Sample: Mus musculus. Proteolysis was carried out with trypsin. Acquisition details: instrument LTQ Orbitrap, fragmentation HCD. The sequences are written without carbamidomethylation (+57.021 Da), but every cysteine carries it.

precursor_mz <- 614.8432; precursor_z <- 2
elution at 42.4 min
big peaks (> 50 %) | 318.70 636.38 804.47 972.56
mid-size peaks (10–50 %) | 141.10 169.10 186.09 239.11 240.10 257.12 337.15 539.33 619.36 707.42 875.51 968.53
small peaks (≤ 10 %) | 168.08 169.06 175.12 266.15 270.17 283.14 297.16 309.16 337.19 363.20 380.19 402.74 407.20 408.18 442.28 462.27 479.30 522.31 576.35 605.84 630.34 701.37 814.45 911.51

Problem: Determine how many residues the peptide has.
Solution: It has 13 residues.

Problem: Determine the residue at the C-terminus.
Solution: Arginine, symbol R.

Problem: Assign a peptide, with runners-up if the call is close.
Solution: QGAPAPAPPPAVR
P(correct): 99%

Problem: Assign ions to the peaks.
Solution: y1 175.12 | y4 442.28 | y5 539.33 | y6 636.38 | y6(2+) 318.70 | y7 707.42 | y8 804.47 | y8(2+) 402.74 | y9 875.51 | y10 972.56 | y11(2+) 522.31 | b2 186.09 | b3 257.12 | y6-17 619.36 | b2-18 168.08 | b2-17 169.06 | b3-18 239.11 | b3-17 240.10 | b4-17 337.15 | b5-18 407.20 | b5-17 408.18 | prec-18(2+) 605.84 | int. AP-28 141.10 | int. AP 169.10 | int. PAP 266.15 | int. GAPA 297.16 | int. APAP 337.19 | int. PAPP 363.20 | int. PPPAV 462.27

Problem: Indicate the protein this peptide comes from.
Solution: G protein-regulated inducer of neurite outgrowth 1 (Gprin1, Q3UNH4), residues 874 to 886.

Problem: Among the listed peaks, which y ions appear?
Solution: y1, y4, y5, y6, y7, y8, y9, y10 and y11.

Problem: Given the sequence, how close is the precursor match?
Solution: The calculated m/z comes out at 614.8435, for an error of -0.5 ppm.